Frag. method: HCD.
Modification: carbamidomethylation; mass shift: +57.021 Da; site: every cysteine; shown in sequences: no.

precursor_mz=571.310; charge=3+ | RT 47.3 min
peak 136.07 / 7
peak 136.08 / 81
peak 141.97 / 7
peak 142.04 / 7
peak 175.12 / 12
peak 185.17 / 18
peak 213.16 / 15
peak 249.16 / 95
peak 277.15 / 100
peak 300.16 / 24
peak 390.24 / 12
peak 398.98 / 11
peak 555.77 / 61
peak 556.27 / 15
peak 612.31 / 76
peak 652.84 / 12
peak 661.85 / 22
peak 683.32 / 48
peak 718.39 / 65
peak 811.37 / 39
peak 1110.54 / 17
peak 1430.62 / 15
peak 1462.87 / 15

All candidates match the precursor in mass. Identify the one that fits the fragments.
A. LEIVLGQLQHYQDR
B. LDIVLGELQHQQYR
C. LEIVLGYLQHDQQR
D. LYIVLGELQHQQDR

D
Ion matches (b and y): 1 for A, 1 for B, 3 for C and 10 for D.

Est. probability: 99%
Peak labels: 175.12 [y1], 683.32 [y5], 811.37 [y6], 1110.54 [y9], 555.77 [y9²⁺], 612.31 [y10²⁺], 661.85 [y11²⁺], 718.39 [y12²⁺], 277.15 [b2], 390.24 [b3], 652.84 [y11-H2O²⁺], 249.16 [a2], 185.17 [int IV-CO], 213.16 [int IV], 300.16 [int LGE], 136.08 [imm. Y]